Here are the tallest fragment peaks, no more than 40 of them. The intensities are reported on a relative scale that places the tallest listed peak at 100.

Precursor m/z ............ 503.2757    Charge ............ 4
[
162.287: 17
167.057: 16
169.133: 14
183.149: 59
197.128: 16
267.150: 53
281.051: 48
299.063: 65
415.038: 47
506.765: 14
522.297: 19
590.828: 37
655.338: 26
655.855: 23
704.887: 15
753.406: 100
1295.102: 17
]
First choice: FFPIPVEHLEEEIRVR (90%)
Chemical formula: C94H144N24O25; Mass error: +0.1 ppm; Share of listed intensity explained: 48%; Bonds covered: 5 of 15; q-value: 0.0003; Stretches of unproven order: F1-I4, L9-R16
Peaks accounted for: y8++ = 522.30 | y9++ = 590.83 | y10++ = 655.34 | y11++ = 704.89 | y12++ = 753.41 | a2 = 267.15 | internal PV-CO = 169.13 | internal PV = 197.13

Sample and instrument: Taxon: Mus musculus. Peptides were produced with trypsin as the protease. Fragmentation: HCD; instrument: Orbitrap Exploris 480.